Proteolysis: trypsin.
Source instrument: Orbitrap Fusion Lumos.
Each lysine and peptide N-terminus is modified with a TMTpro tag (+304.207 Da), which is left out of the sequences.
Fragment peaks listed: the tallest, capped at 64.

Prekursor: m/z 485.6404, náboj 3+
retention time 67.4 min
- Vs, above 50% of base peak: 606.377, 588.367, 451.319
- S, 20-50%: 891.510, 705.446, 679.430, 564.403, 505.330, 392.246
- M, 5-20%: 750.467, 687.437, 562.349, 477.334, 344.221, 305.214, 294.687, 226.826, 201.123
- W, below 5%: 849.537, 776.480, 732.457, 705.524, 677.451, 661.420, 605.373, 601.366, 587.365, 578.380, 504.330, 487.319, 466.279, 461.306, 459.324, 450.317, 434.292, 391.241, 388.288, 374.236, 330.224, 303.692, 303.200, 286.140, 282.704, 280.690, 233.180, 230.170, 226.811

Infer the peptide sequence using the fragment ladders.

For precursor m/z 485.6404 and charge 3+: neutral mass 1453.899 Da.

y ladder (C-terminus first), start = water + proton (19.018):
y1 451.319: +432.301 = K(+304.21)
y2 564.403: +113.084 = L/I
y3 679.430: +115.027 = D
y4 750.467: +71.037 = A
y5 849.537: +99.070 = V
From: last y ion; to: whole peptide (MH+); difference: 605.37 = unidentified residues

In the b series, reading runs from the N-terminus and begins at a proton (1.007):
b1 392.246: +391.239 = S with the terminal +304.21
b2 505.330: +113.084 = L/I
b3 606.377: +101.047 = T
b4 705.446: +99.069 = V
b5 776.480: +71.034 = A
b6 891.510: +115.030 = D
Beyond the last b ion, up to the whole peptide (MH+, less water): 545.39 = a mass that would fit K(+304.21) + L/I

Record: peptide SITVADLK, matched; mass 1453.900 Da, calculated. The ladders do not distinguish L from I.

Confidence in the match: 99%
Peak assignments: 201.123 (internal-TV); 282.704 (y2^2+); 286.140 (internal-VAD); 305.214 (tag ion); 392.246 (b1); 434.292 (y1-17); 451.319 (y1); 477.334 (a2); 487.319 (b2-18); 505.330 (b2); 564.403 (y2); 578.380 (a3); 588.367 (b3-18); 606.377 (b3); 661.420 (y3-18); 677.451 (a4); 679.430 (y3); 687.437 (b4-18); 705.446 (b4); 732.457 (y4-18); 750.467 (y4); 776.480 (b5); 849.537 (y5); 891.510 (b6)